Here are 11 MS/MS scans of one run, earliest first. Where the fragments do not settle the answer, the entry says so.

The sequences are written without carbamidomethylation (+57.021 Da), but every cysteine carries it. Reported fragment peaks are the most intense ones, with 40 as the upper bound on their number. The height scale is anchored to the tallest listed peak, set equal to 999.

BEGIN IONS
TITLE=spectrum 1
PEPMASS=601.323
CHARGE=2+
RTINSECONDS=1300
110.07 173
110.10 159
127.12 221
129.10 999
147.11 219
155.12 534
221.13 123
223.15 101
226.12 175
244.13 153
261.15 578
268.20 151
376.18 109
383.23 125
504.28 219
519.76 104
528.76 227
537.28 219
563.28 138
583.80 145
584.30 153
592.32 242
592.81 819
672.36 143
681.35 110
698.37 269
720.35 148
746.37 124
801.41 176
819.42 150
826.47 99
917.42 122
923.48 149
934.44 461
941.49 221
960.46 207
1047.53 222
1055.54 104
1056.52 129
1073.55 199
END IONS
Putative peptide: [+26.0157]-KLDVTDKDNK (80%)
Precursor neutral mass: 1200.631 Da
Labelled peaks: {"127.12": "a1", "129.10": "y1-H2O", "147.11": "y1", "155.12": "b1", "244.13": "y2-NH3", "261.15": "y2", "268.20": "b2", "376.18": "y3", "383.23": "b3", "504.28": "y4", "519.76": "b9-NH3^2", "592.32": "p-H2O^2", "592.81": "p-NH3^2", "681.35": "b6-NH3", "698.37": "b6", "720.35": "y6", "801.41": "y7-H2O", "819.42": "y7", "826.47": "b7", "917.42": "y8-NH3", "923.48": "b8-H2O", "934.44": "y8", "941.49": "b8", "1047.53": "y9", "1055.54": "b9"}

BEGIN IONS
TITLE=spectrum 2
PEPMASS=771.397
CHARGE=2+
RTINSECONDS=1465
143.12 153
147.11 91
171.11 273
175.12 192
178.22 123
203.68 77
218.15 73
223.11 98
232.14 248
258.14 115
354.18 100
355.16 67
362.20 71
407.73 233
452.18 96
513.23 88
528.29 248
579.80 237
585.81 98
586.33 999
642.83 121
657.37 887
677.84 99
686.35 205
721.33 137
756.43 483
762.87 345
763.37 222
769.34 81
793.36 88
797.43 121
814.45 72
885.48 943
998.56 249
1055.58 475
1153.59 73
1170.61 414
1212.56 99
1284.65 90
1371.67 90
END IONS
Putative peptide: VASNN[+0.9840]GIEVAPKEGR (99%)
Monoisotopic mass: 1540.7845 Da; From protein: Cytochrome c, class I (Fjoh_1634, A5FJF1); Species: Flavobacterium johnsoniae; Precursor neutral mass: 1540.779 Da
Labelled peaks: {"143.12": "a2", "171.11": "b2", "175.12": "y1", "232.14": "y2", "258.14": "b3", "354.18": "b4-H2O", "355.16": "b4-NH3", "528.29": "y10^2", "585.81": "y11^2", "586.33": "y5", "642.83": "y12^2", "657.37": "y6", "686.35": "y13^2", "756.43": "y7", "769.34": "b8-NH3", "885.48": "y8", "998.56": "y9", "1055.58": "y10", "1153.59": "y11-NH3", "1170.61": "y11", "1284.65": "y12", "1371.67": "y13"}

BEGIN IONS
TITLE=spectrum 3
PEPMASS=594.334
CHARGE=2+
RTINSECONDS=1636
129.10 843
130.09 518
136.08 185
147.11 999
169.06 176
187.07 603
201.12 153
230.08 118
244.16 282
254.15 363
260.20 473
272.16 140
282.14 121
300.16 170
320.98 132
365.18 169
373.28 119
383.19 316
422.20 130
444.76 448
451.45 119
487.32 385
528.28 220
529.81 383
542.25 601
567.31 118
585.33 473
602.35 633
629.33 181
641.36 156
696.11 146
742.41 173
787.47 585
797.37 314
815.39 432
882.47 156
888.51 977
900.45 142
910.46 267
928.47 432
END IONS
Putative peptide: EGITGKN[+0.9840]NILK (65%) or EGITGKNN[+0.9840]ILK (35%)
From protein: Probable transaldolase (tal, A5FB46); Species: Flavobacterium johnsoniae; Precursor neutral mass: 1186.653 Da
Labelled peaks (best match): {"129.10": "y1-H2O", "130.09": "y1-NH3", "147.11": "y1", "169.06": "b2-H2O", "187.07": "b2", "230.08": "int(N[+0.9840]N)", "260.20": "y2", "272.16": "a3", "282.14": "b3-H2O", "300.16": "b3", "373.28": "y3", "383.19": "b4-H2O", "444.76": "y8^2", "487.32": "y4", "529.81": "y10^2", "585.33": "p-H2O^2", "602.35": "y5", "787.47": "y7", "797.37": "b8-H2O", "815.39": "b8", "888.51": "y8", "910.46": "b9-H2O", "928.47": "b9"}

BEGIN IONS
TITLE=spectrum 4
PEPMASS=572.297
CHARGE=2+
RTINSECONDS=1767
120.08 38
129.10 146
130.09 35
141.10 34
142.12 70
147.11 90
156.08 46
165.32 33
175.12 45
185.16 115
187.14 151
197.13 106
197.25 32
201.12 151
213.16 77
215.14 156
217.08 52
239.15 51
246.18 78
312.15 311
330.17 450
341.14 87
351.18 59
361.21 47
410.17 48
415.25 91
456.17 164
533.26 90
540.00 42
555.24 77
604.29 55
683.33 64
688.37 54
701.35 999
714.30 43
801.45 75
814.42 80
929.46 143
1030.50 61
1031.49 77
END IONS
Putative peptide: LTDIPAGDDVK (75%)
Precursor neutral mass: 1142.579 Da
Labelled peaks: {"129.10": "y1-H2O", "130.09": "y1-NH3", "147.11": "y1", "187.14": "a2", "197.13": "b2-H2O", "215.14": "b2", "217.08": "int(TD)", "246.18": "y2", "312.15": "b3-H2O", "330.17": "b3", "341.14": "int(PAGD)", "351.18": "y7^2", "361.21": "y3", "456.17": "int(PAGDD)", "533.26": "y5", "555.24": "int(PAGDDV)", "604.29": "y6", "683.33": "y7-H2O", "701.35": "y7", "814.42": "y8", "929.46": "y9", "1030.50": "y10"}

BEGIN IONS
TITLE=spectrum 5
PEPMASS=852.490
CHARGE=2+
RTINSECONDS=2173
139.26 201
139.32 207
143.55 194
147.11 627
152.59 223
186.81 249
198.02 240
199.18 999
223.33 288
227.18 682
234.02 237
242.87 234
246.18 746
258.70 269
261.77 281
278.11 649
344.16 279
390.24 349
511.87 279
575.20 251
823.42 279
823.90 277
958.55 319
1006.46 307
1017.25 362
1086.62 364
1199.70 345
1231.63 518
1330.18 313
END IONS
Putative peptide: LLYNIQKNEDLIVK selected as M+1 (99%)
Monoisotopic mass: 1701.9665 Da; From protein: Aldehyde dehydrogenase (Fjoh_4713, A5FAQ7); Species: Flavobacterium johnsoniae; Precursor neutral mass: 1702.965 Da (M+1 peak)
Labelled peaks: {"147.11": "y1", "199.18": "a2", "227.18": "b2", "246.18": "y2", "278.11": "int(YN)", "390.24": "b3", "958.55": "y8", "1086.62": "y9", "1199.70": "y10", "1231.63": "b10"}

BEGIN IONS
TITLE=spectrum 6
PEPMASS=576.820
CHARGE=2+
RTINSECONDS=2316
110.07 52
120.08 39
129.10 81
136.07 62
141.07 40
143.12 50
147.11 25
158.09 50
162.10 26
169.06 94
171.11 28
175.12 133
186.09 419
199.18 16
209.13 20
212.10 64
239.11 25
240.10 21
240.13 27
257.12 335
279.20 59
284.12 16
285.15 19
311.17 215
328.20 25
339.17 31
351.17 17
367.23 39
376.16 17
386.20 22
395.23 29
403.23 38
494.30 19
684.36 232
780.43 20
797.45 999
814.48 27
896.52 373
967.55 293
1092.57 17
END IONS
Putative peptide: ANAVLN[-17.0265]ALVER (70%)
Precursor neutral mass: 1151.625 Da
Labelled peaks: {"143.12": "int(AV-CO)", "158.09": "a2", "169.06": "b2-NH3", "171.11": "int(AV)", "175.12": "y1", "186.09": "b2", "239.11": "b3-H2O", "240.10": "b3-NH3", "257.12": "b3", "285.15": "int(NAV)", "339.17": "b4-NH3", "386.20": "y3-NH3", "395.23": "int(LN[-17.0265]AL)", "403.23": "y3", "684.36": "y6", "780.43": "y7-NH3", "797.45": "y7", "896.52": "y8", "967.55": "y9"}

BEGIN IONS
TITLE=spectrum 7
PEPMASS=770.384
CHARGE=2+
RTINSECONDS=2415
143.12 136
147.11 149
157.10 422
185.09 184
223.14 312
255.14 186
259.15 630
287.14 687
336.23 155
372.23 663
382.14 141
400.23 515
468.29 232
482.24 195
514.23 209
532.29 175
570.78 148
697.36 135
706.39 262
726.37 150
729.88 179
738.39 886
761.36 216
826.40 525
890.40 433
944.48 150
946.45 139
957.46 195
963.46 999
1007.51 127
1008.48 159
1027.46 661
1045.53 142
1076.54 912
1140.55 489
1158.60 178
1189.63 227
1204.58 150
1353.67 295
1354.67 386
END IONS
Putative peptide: [+42.0106]-MLILHENDLM[+15.9949]PR (75%)
Precursor neutral mass: 1538.753 Da
Labelled peaks: {"255.14": "y2-NH3", "259.15": "a2", "287.14": "b2", "372.23": "a3", "400.23": "b3", "468.29": "y4-CH4SO", "482.24": "y8-CH4SO^2", "514.23": "y8^2", "532.29": "y4", "570.78": "y9^2", "697.36": "y6-CH4SO", "738.39": "p-CH4SO^2", "761.36": "y6", "826.40": "y7-CH4SO", "890.40": "y7", "963.46": "y8-CH4SO", "1008.48": "b8", "1027.46": "y8", "1076.54": "y9-CH4SO", "1140.55": "y9", "1189.63": "y10-CH4SO"}

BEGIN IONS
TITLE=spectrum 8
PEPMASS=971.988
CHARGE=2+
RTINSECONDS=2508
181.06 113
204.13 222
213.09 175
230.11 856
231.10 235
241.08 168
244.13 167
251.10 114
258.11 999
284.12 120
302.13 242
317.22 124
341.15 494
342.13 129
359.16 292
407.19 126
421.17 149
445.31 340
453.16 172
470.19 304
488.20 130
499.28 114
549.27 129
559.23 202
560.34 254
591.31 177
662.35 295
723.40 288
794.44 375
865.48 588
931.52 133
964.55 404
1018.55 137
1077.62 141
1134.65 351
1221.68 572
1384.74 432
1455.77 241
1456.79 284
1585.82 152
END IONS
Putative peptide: NE[+14.0157]TEAYSGLVAAYDKLGK (90%)
Monoisotopic mass: 1941.9684 Da; From protein: RagB/SusD domain protein (Fjoh_1561, A5FJL9); Species: Flavobacterium johnsoniae; Precursor neutral mass: 1941.961 Da
Labelled peaks: {"204.13": "y2", "213.09": "int(TE-H2O)", "230.11": "a2", "231.10": "int(TE)", "241.08": "b2-NH3", "244.13": "int(DK)", "251.10": "int(YS)", "258.11": "b2", "284.12": "int(TEA-H2O)", "302.13": "int(TEA)", "317.22": "y3", "341.15": "b3-H2O", "342.13": "b3-NH3", "359.16": "b3", "407.19": "int(YDK)", "421.17": "int(AAYD)", "445.31": "y4", "470.19": "b4-H2O", "488.20": "b4", "559.23": "b5", "560.34": "y5", "723.40": "y6", "794.44": "y7", "865.48": "y8", "964.55": "y9", "1134.65": "y11", "1221.68": "y12", "1384.74": "y13", "1455.77": "y14", "1456.79": "y14 13C"}

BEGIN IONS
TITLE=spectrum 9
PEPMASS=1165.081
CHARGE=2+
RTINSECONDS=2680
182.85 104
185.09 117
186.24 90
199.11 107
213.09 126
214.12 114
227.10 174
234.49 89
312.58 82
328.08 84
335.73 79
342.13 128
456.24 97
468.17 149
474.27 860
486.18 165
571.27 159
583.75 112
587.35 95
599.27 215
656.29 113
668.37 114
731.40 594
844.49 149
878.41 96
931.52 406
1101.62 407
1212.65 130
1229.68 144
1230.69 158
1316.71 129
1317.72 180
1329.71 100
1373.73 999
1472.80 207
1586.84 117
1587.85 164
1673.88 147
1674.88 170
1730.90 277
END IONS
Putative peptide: DPESGLGSNVGSQGLSIGSLPTTR (99%)
Monoisotopic mass: 2328.1557 Da; From protein: SusC-like TonB-dependent receptor (Fjoh_0403, A5FMY7); Species: Flavobacterium johnsoniae; Precursor neutral mass: 2328.147 Da; Specificity: one end was not made by the enzyme
Labelled peaks: {"185.09": "a2", "199.11": "int(PT)", "213.09": "b2", "214.12": "int(NV)", "227.10": "int(PE)", "342.13": "b3", "468.17": "b5-H2O", "474.27": "y4", "486.18": "b5", "571.27": "a6", "587.35": "y5", "599.27": "b6", "656.29": "b7", "731.40": "y7", "844.49": "y8", "931.52": "y9", "1101.62": "y11", "1212.65": "y12-NH3", "1229.68": "y12", "1230.69": "y12 13C", "1316.71": "y13", "1317.72": "y13 13C", "1373.73": "y14", "1472.80": "y15", "1586.84": "y16", "1587.85": "y16 13C", "1673.88": "y17", "1674.88": "y17 13C", "1730.90": "y18"}

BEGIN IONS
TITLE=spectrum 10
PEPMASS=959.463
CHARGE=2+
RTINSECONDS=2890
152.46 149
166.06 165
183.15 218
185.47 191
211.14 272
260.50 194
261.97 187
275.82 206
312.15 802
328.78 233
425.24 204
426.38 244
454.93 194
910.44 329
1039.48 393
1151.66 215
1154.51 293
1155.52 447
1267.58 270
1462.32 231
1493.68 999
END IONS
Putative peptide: LPVDPEIDETEVFW[+15.9949]GR (35%)
Precursor neutral mass: 1916.911 Da
Labelled peaks: {"183.15": "a2", "211.14": "b2", "312.15": "int(PVD)", "425.24": "b4", "910.44": "y7", "1039.48": "y8", "1154.51": "y9", "1493.68": "y12"}

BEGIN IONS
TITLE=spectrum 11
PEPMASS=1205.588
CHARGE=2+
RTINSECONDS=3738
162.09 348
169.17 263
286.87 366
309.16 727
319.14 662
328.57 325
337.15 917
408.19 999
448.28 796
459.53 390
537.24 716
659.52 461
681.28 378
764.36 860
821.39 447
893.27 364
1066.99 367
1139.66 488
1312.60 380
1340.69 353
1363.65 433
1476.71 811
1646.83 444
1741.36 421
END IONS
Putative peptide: [+42.0106]-FFAENLGILDNNTADDAVTTVK (40%)
Precursor neutral mass: 2409.161 Da
Labelled peaks: {"162.09": "a1", "309.16": "a2", "319.14": "b2-H2O", "337.15": "b2", "408.19": "b3", "448.28": "y4", "537.24": "b4", "764.36": "b6", "821.39": "b7", "1363.65": "y13", "1476.71": "y14", "1646.83": "y16"}

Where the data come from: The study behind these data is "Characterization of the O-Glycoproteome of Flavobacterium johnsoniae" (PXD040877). The sample originates from Flavobacterium johnsoniae UW101. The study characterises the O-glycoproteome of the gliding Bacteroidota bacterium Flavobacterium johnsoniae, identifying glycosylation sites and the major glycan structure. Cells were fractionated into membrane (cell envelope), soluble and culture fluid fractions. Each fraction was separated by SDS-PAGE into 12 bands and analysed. Conditions of this sample: strain: UW101; extract: SDS-PAGE gel bands, trypsin digest. The protease here was trypsin. Which instrument? Orbitrap Fusion Lumos.